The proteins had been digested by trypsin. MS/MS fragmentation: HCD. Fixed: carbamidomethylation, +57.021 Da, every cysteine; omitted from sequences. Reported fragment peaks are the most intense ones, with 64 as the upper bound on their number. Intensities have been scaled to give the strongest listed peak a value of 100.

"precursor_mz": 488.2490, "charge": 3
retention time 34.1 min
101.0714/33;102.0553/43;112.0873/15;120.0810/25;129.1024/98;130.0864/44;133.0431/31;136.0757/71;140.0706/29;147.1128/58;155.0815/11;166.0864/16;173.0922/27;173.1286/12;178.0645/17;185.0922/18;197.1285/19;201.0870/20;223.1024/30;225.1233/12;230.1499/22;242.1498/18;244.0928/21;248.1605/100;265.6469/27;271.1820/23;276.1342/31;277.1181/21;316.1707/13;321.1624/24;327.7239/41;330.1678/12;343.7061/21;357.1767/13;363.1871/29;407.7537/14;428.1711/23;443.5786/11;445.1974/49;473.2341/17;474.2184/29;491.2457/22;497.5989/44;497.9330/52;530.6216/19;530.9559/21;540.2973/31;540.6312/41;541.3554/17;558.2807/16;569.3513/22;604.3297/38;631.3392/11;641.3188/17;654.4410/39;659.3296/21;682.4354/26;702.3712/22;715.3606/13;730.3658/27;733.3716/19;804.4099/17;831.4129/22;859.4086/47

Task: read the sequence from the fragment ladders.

The precursor at m/z 488.2490, charge 3+, has a neutral mass of 1461.725 Da.

y ladder (C-terminus first), start = water + proton (19.018):
y1 147.1128: +128.0950 = K
y2 248.1605: +101.0477 = T
y3 363.1871: +115.0266 = D
y4 491.2457: +128.0586 = Q
y5 604.3297: +113.0840 = L/I
y6 733.3716: +129.0419 = E
y7 804.4099: +71.0383 = A
Remainder from the last y ion to MH+: 658.32 = residues not identified by this step

b series read N-terminus first; origin at a proton (1.007):
b? 445.1974: +444.1901 = residues not identified by this step
b? 558.2807: +113.0833 = L/I
b? 659.3296: +101.0489 = T
b? 730.3658: +71.0362 = A
b? 859.4086: +129.0428 = E

Putting the steps together: [444.1901 Da]LTAELQDTK. This is not a full sequence. I and L are not distinguished.

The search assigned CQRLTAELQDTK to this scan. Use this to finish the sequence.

C(cam)QR accounts for the 444.1901 gap (calc. 444.190).
The peptide's calculated mass is 1461.725 Da.

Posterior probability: 99%
Labelled peaks: 101.07 (imm(Q)); 102.06 (imm(E)); 112.09 (imm(R-NH3)); 129.10 (y1-H2O); 130.09 (y1-NH3); 133.04 (a1); 147.11 (y1); 173.09 (y3-H2O^2+); 201.09 (int(AE)); 223.10 (b3^2+); 230.15 (y2-H2O); 242.15 (int(LQ)); 244.09 (int(QD)); 248.16 (y2); 321.16 (b5-H2O^2+); 330.17 (b5^2+); 357.18 (b6-NH3^2+); 363.19 (y3); 428.17 (b3-NH3); 445.20 (b3); 473.23 (y4-H2O); 474.22 (y4-NH3); 491.25 (y4); 558.28 (b4); 604.33 (y5); 641.32 (b5-H2O); 659.33 (b5); 702.37 (a6); 715.36 (y6-H2O); 730.37 (b6); 733.37 (y6); 804.41 (y7); 831.41 (a7); 859.41 (b7)